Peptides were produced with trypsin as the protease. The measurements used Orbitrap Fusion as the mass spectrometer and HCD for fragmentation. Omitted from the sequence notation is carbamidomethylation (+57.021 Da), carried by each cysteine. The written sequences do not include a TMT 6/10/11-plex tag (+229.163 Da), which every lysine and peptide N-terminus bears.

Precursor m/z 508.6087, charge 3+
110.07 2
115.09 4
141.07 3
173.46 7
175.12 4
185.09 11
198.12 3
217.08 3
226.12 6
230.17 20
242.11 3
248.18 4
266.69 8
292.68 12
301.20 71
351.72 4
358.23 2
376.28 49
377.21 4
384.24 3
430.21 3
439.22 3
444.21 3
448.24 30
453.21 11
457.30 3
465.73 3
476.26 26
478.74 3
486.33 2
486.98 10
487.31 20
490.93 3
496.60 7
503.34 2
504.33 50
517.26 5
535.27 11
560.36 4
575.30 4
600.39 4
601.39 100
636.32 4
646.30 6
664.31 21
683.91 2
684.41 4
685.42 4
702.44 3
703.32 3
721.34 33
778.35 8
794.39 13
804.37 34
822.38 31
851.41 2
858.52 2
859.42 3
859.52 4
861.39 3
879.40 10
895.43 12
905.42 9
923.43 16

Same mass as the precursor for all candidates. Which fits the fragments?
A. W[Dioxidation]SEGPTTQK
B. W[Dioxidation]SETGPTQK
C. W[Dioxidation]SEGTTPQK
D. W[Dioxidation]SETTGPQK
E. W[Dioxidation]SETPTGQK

Select C (W[Dioxidation]SEGTTPQK).

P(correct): 0.90
Interpreted peaks: y3 = 601.39, y3^2+ = 301.20, y2 = 504.33, y1 = 376.28, b5-18 = 804.37, b4 = 721.34, b5 = 822.38, b1 = 448.24, b3 = 664.31, tag ion = 230.17, y2-17 = 487.31, b6 = 923.43, a5 = 794.39, y3-17^2+ = 292.68, a6 = 895.43, b2 = 535.27, b6-18 = 905.42, b3-18 = 646.30, internal-PQ = 226.12, b2-18 = 517.26, a3 = 636.32, y4^2+ = 351.72, y4 = 702.44, internal-PQ-28 = 198.12, internal-SE = 217.08, b4-18 = 703.32